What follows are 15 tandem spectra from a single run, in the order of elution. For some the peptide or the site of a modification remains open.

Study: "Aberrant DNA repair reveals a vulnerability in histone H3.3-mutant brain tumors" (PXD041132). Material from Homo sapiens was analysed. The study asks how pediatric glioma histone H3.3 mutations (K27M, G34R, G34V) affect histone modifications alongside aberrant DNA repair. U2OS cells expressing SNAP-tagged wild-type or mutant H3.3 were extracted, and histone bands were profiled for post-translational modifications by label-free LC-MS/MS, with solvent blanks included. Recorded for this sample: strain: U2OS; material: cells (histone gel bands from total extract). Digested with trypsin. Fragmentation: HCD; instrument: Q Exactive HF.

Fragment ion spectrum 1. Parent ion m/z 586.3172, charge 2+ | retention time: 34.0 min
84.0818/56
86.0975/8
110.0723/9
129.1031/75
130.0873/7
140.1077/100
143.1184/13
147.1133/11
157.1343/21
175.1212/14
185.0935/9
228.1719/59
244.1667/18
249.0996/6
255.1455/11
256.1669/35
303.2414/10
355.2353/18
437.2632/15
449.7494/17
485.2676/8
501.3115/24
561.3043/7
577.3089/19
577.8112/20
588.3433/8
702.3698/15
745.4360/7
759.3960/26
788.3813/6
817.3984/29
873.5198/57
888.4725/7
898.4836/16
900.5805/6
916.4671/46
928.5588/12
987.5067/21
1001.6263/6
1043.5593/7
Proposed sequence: K[+56.0262]AVDDFRHK
ID confidence: good, 90%
Elemental formula: C52H82N16O15
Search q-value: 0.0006
Peaks accounted for: 147.1133: y1, 702.3698: y5, 817.3984: y6, 916.4671: y7, 987.5067: y8, 256.1669: b2, 355.2353: b3, 129.1031: y1-H2O, 130.0873: y1-NH3, 157.1343: a1, 228.1719: a2, 577.3089: precursor-H2O(2+), 84.0818: imm(K-NH3), 110.0723: imm(H), 577.8112: precursor-H2O(2+) iso1

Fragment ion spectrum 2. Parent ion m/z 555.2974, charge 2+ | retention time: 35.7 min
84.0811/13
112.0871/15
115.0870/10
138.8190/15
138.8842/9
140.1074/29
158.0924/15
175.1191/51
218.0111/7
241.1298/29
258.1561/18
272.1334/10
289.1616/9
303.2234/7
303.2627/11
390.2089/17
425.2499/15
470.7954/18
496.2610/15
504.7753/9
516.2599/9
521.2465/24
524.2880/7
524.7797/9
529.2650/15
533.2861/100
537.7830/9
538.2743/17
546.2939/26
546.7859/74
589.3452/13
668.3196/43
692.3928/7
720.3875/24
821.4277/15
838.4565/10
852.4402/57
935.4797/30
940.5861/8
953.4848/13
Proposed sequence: TRK[+56.0262]FMTNR
ID confidence: good, 90%
Elemental formula: C47H80N16O13S
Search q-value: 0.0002
Peaks accounted for: 175.1191: y1, 289.1616: y2, 390.2089: y3, 521.2465: y4, 668.3196: y5, 852.4402: y6, 504.7753: y7(2+), 258.1561: b2, 589.3452: b4, 720.3875: b5, 821.4277: b6, 935.4797: b7, 158.0924: y1-NH3, 272.1334: y2-NH3, 496.2610: y7-NH3(2+), 241.1298: b2-NH3, 425.2499: b3-NH3, 692.3928: a5, 546.2939: precursor-H2O(2+), 546.7859: precursor-NH3(2+), 112.0871: imm(R-NH3)

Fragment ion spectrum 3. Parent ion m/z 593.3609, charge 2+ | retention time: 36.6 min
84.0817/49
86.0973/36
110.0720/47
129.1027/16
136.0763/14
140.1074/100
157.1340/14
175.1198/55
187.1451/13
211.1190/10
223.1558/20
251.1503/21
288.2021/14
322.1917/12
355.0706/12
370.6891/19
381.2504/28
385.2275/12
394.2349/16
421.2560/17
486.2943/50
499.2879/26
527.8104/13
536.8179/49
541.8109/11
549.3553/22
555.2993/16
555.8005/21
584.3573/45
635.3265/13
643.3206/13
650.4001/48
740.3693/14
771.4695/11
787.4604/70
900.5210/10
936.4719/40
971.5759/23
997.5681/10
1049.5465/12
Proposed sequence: LTK[+56.0262]HTKFVR
ID confidence: good, 90%
Elemental formula: C55H92N16O13
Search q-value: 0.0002
Peaks accounted for: 175.1198: y1, 421.2560: y3, 549.3553: y4, 650.4001: y5, 787.4604: y6, 394.2349: y6(2+), 971.5759: y7, 486.2943: y7(2+), 536.8179: y8(2+), 385.2275: y6-H2O(2+), 527.8104: y8-H2O(2+), 381.2504: b3-H2O, 187.1451: a2, 584.3573: precursor-H2O(2+), 84.0817: imm(K-NH3), 86.0973: imm(L/I), 110.0720: imm(H)

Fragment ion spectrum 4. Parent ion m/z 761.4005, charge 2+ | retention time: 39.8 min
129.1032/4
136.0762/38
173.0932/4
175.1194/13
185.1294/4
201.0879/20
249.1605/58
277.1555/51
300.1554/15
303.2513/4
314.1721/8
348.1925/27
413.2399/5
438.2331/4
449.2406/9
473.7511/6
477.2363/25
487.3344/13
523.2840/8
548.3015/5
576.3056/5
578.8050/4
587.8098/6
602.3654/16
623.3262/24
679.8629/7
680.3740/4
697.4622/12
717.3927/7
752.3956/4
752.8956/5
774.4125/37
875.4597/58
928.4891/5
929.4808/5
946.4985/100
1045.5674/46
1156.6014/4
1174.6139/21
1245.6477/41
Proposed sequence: YLAEVATGDDK[+56.0262]KR
ID confidence: tentative, 45%
Could also be: YLAEVATGDDKK[+56.0262]R [tentative, 40%]
The peaks do not settle the modification site.
Peaks accounted for, assuming the first: 175.1194: y1, 487.3344: y3, 602.3654: y4, 717.3927: y5, 774.4125: y6, 875.4597: y7, 438.2331: y7(2+), 946.4985: y8, 473.7511: y8(2+), 1045.5674: y9, 523.2840: y9(2+), 1174.6139: y10, 587.8098: y10(2+), 1245.6477: y11, 623.3262: y11(2+), 679.8629: y12(2+), 277.1555: b2, 348.1925: b3, 477.2363: b4, 576.3056: b5, 928.4891: y8-H2O, 929.4808: y8-NH3, 1156.6014: y10-H2O, 578.8050: y10-H2O(2+), 249.1605: a2, 449.2406: a4, 752.3956: precursor-H2O(2+), 752.8956: precursor-NH3(2+), 173.0932: internal AT, 185.1294: internal LA, 201.0879: internal AE, 300.1554: internal DK[+56.0262], 314.1721: internal LAE, 413.2399: internal LAEV, 136.0762: imm(Y)

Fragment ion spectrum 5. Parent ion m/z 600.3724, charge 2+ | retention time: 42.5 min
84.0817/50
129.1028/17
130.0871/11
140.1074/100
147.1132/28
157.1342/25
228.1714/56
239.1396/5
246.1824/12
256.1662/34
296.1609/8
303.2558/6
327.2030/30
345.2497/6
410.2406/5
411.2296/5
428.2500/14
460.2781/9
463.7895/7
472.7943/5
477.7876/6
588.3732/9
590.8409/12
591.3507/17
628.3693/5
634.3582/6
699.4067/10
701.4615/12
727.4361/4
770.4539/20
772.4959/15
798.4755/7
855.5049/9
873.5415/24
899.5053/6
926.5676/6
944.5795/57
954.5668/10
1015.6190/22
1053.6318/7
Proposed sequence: K[+56.0262]AATALKDVVK
ID confidence: fair, 80%
Could also be: [+56.0262]-KAATALKDVVK [speculative, 5%]
The peaks do not settle the modification site.
Peaks accounted for, assuming the first: 147.1132: y1, 246.1824: y2, 345.2497: y3, 460.2781: y4, 588.3732: y5, 701.4615: y6, 772.4959: y7, 873.5415: y8, 944.5795: y9, 472.7943: y9(2+), 1015.6190: y10, 256.1662: b2, 327.2030: b3, 428.2500: b4, 855.5049: b8, 954.5668: b9, 477.7876: b9(2+), 1053.6318: b10, 129.1028: y1-H2O, 130.0871: y1-NH3, 926.5676: y9-H2O, 463.7895: y9-H2O(2+), 239.1396: b2-NH3, 410.2406: b4-H2O, 411.2296: b4-NH3, 157.1342: a1, 228.1714: a2, 84.0817: imm(K-NH3)

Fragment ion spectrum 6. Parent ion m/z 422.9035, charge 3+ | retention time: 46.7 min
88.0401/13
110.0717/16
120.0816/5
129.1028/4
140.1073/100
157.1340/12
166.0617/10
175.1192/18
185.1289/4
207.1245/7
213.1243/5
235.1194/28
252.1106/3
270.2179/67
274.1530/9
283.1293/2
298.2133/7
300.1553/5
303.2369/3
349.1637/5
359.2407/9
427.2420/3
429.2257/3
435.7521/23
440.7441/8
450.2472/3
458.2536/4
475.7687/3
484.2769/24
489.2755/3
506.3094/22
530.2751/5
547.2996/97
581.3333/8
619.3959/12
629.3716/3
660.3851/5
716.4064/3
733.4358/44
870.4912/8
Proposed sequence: DK[+56.0262]PHNIFK[+56.0262]R
ID confidence: good, 90%
Elemental formula: C58H91N17O15
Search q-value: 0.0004
Peaks accounted for: 175.1192: y1, 359.2407: y2, 506.3094: y3, 619.3959: y4, 733.4358: y5, 870.4912: y6, 435.7521: y6(2+), 484.2769: y7(2+), 300.1553: b2, 716.4064: y5-NH3, 427.2420: y6-NH3(2+), 475.7687: y7-NH3(2+), 283.1293: b2-NH3, 88.0401: a1, 349.1637: internal PHN, 110.0717: imm(H), 120.0816: imm(F)

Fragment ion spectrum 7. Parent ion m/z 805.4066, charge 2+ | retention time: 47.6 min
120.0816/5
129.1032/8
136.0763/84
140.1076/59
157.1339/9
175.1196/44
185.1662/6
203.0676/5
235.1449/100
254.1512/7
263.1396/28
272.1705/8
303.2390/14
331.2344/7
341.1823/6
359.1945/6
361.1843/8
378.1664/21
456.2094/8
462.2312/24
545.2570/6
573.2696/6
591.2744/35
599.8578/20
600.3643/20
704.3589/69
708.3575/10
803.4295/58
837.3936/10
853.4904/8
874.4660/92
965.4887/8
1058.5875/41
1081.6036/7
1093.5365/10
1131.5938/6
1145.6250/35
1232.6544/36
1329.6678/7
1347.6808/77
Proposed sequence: YVDSSK[+56.0262]AVIETADR
ID confidence: good, 90%
Elemental formula: C69H112N18O26
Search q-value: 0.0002
Peaks accounted for: 175.1196: y1, 361.1843: y3, 462.2312: y4, 591.2744: y5, 704.3589: y6, 803.4295: y7, 874.4660: y8, 1058.5875: y9, 1145.6250: y10, 1232.6544: y11, 1347.6808: y12, 263.1396: b2, 378.1664: b3, 573.2696: y5-H2O, 1329.6678: y12-H2O, 235.1449: a2, 203.0676: internal DS, 341.1823: internal SSK[+56.0262]-H2O, 359.1945: internal SSK[+56.0262], 136.0763: imm(Y)

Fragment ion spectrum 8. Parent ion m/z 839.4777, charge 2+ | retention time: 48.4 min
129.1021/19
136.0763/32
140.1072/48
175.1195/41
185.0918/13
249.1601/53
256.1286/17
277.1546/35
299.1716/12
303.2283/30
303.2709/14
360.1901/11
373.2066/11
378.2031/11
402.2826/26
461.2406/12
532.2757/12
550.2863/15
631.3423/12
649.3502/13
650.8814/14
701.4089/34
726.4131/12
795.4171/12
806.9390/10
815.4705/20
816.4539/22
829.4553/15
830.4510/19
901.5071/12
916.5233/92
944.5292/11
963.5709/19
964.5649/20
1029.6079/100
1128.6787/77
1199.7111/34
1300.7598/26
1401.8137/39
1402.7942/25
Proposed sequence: YLTTAVITNK[+56.0262]DVRK
ID confidence: good, 90%
Elemental formula: C75H128N20O23
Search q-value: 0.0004
Peaks accounted for: 402.2826: y3, 815.4705: y6, 916.5233: y7, 1029.6079: y8, 1128.6787: y9, 1199.7111: y10, 1300.7598: y11, 650.8814: y11(2+), 1401.8137: y12, 701.4089: y12(2+), 277.1546: b2, 378.2031: b3, 550.2863: b5, 649.3502: b6, 129.1021: y1-H2O, 360.1901: b3-H2O, 461.2406: b4-H2O, 532.2757: b5-H2O, 631.3423: b6-H2O, 249.1601: a2, 299.1716: internal NK[+56.0262], 373.2066: internal TTAV, 136.0763: imm(Y)

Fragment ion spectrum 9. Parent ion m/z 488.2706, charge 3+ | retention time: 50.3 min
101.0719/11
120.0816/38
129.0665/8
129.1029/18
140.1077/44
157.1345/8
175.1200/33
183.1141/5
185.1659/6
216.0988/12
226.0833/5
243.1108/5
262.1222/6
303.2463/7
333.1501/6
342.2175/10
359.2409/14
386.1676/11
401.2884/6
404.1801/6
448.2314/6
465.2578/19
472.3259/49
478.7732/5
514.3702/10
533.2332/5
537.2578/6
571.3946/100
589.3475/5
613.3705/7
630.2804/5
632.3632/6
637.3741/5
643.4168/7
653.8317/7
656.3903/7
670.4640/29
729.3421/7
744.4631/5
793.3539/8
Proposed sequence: TNSTFNQVVLK[+56.0262]R
ID confidence: good, 90%
Elemental formula: C64H107N19O20
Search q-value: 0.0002
Peaks accounted for: 175.1200: y1, 359.2409: y2, 472.3259: y3, 571.3946: y4, 670.4640: y5, 216.0988: b2, 404.1801: b4, 793.3539: b7, 342.2175: y2-NH3, 386.1676: b4-H2O, 533.2332: b5-H2O, 243.1108: internal NQ, 262.1222: internal FN, 101.0719: imm(Q), 120.0816: imm(F)

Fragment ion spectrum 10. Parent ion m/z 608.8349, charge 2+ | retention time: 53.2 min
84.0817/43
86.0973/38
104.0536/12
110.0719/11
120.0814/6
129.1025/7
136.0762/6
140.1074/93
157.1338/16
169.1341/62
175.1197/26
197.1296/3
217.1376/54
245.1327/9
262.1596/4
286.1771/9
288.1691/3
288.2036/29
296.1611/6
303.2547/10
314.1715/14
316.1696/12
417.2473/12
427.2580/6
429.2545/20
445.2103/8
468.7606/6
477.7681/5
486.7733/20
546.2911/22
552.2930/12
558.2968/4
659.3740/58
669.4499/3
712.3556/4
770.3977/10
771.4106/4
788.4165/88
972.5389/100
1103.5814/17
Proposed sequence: LMK[+56.0262]ELEEIR
ID confidence: good, 90%
Elemental formula: C53H93N13O17S
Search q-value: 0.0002
Peaks accounted for: 175.1197: y1, 288.2036: y2, 417.2473: y3, 546.2911: y4, 659.3740: y5, 788.4165: y6, 972.5389: y7, 486.7733: y7(2+), 1103.5814: y8, 552.2930: y8(2+), 245.1327: b2, 429.2545: b3, 558.2968: b4, 477.7681: y7-H2O(2+), 217.1376: a2, 286.1771: internal K[+56.0262]E-CO, 296.1611: internal K[+56.0262]E-H2O, 314.1715: internal K[+56.0262]E, 316.1696: internal MK[+56.0262], 427.2580: internal K[+56.0262]EL, 445.2103: internal MK[+56.0262]E, 86.0973: imm(L/I), 104.0536: imm(M)

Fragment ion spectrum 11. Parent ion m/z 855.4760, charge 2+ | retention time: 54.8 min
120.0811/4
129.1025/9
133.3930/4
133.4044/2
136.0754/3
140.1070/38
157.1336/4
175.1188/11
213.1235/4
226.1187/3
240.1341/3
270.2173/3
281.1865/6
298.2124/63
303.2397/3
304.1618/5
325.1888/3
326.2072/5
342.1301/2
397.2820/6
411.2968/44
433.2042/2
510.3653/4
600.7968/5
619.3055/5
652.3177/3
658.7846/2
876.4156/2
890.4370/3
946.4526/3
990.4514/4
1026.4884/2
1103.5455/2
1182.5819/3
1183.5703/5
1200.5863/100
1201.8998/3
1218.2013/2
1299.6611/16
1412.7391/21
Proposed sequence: LK[+56.0262]LVPLNQESVEER
ID confidence: good, 90%
Elemental formula: C75H128N20O25
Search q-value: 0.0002
Peaks accounted for: 175.1188: y1, 304.1618: y2, 433.2042: y3, 619.3055: y5, 990.4514: y8, 1200.5863: y10, 600.7968: y10(2+), 1299.6611: y11, 1412.7391: y12, 298.2124: b2, 411.2968: b3, 510.3653: b4, 1182.5819: y10-H2O, 1183.5703: y10-NH3, 281.1865: b2-NH3, 270.2173: a2, 325.1888: internal PLN, 397.2820: internal K[+56.0262]LV

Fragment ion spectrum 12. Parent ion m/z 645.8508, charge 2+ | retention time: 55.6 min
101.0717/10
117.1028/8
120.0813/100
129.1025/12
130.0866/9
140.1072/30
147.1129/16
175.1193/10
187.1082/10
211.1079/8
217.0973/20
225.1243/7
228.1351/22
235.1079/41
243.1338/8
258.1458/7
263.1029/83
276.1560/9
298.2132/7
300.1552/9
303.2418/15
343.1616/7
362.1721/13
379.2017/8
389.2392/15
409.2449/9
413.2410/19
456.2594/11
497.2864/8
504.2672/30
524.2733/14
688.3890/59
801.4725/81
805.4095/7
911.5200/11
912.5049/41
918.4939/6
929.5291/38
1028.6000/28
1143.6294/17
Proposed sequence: FDVQLK[+56.0262]DLEK
ID confidence: good, 90%
Elemental formula: C59H95N13O19
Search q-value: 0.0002
Peaks accounted for: 147.1129: y1, 276.1560: y2, 389.2392: y3, 504.2672: y4, 688.3890: y5, 801.4725: y6, 929.5291: y7, 1028.6000: y8, 1143.6294: y9, 263.1029: b2, 362.1721: b3, 129.1025: y1-H2O, 130.0866: y1-NH3, 258.1458: y2-H2O, 911.5200: y7-H2O, 912.5049: y7-NH3, 456.2594: y7-H2O(2+), 235.1079: a2, 225.1243: internal LE-H2O, 228.1351: internal VQ, 243.1338: internal LE, 298.2132: internal LK[+56.0262], 300.1552: internal K[+56.0262]D, 343.1616: internal DVQ, 413.2410: internal LK[+56.0262]D, 101.0717: imm(Q), 120.0813: imm(F)

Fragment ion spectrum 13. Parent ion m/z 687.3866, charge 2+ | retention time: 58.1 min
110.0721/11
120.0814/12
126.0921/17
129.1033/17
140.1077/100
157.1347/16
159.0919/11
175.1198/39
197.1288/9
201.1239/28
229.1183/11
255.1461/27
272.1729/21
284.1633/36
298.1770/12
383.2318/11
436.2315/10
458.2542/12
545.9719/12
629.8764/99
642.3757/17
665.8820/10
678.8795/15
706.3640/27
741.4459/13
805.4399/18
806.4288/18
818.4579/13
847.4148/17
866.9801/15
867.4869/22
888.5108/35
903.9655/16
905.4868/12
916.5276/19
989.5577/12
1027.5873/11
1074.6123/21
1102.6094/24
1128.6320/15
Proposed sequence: DLTRFVK[+56.0262]WPR
ID confidence: good, 90%
Elemental formula: C65H100N18O15
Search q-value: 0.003
Peaks accounted for: 175.1198: y1, 272.1729: y2, 458.2542: y3, 642.3757: y4, 741.4459: y5, 888.5108: y6, 629.8764: y9(2+), 229.1183: b2, 916.5276: b7, 1102.6094: b8, 255.1461: y2-NH3, 1027.5873: y7-NH3, 1128.6320: y8-NH3, 201.1239: a2, 1074.6123: a8, 678.8795: precursor-NH3(2+), 120.0814: imm(F), 159.0919: imm(W)

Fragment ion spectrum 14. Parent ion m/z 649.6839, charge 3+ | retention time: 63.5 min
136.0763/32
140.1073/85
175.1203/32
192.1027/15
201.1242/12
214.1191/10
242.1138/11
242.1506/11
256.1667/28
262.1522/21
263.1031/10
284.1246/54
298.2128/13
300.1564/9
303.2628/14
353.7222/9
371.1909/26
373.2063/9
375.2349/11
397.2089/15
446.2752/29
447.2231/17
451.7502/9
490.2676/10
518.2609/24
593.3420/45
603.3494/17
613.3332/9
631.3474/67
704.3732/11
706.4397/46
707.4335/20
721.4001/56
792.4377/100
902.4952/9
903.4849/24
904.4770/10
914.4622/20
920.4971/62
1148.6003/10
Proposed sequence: AK[+56.0262]DFLPADIQAQFAISR
ID confidence: good, 90%
Elemental formula: C89H139N23O26
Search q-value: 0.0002
Peaks accounted for: 175.1203: y1, 262.1522: y2, 375.2349: y3, 446.2752: y4, 593.3420: y5, 721.4001: y6, 792.4377: y7, 920.4971: y8, 1148.6003: y10, 256.1667: b2, 371.1909: b3, 518.2609: b4, 631.3474: b5, 914.4622: b8, 704.3732: y6-NH3, 902.4952: y8-H2O, 451.7502: y8-H2O(2+), 613.3332: b5-H2O, 490.2676: a4, 603.3494: a5, 201.1242: internal IS, 242.1506: internal IQ, 263.1031: internal DF, 284.1246: internal PAD, 300.1564: internal K[+56.0262]D, 397.2089: internal LPAD, 447.2231: internal K[+56.0262]DF

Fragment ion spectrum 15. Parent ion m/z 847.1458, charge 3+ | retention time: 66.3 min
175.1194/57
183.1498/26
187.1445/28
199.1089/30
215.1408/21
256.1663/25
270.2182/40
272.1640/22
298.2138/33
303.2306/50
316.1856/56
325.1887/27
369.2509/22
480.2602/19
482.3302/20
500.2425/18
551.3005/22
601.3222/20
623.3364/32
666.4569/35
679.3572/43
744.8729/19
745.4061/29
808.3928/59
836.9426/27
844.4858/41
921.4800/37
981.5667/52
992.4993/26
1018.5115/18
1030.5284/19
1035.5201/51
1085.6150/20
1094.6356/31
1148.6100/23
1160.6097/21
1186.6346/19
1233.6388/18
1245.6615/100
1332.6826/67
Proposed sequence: K[+56.0262]IIAK[+56.0262]GEELLSPLNLEQAAYAR
ID confidence: tentative, 60%
Could also be: [+56.0262]-KIIAK[+56.0262]GEELLSPLNLEQAAYAR [speculative, 30%]
The peaks do not settle the modification site.
Peaks accounted for, assuming the first: 175.1194: y1, 480.2602: y4, 551.3005: y5, 679.3572: y6, 808.3928: y7, 921.4800: y8, 1035.5201: y9, 1148.6100: y10, 1245.6615: y11, 623.3364: y11(2+), 1332.6826: y12, 298.2138: b2, 482.3302: b4, 666.4569: b5, 981.5667: b8, 1094.6356: b9, 1018.5115: y9-NH3, 270.2182: a2, 256.1663: internal AK[+56.0262], 325.1887: internal PLN, 369.2509: internal IAK[+56.0262]